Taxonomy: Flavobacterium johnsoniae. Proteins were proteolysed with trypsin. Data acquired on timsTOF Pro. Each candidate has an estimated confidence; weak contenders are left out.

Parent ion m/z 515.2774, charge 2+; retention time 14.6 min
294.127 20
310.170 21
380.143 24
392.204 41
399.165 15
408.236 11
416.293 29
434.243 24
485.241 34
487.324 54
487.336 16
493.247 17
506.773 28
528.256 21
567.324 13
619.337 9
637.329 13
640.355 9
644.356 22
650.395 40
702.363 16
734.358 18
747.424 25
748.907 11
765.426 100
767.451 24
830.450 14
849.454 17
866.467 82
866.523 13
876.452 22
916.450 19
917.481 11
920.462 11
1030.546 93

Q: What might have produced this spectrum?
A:
* YTDYALKR [90%]

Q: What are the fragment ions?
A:
380.14 b3
416.29 y3
487.34 y4
650.40 y5
747.42 y6-H2O
765.43 y6
849.45 y7-NH3
866.47 y7

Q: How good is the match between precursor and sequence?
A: Using the theoretical m/z of 515.2718, one obtains an error of +10.8 ppm.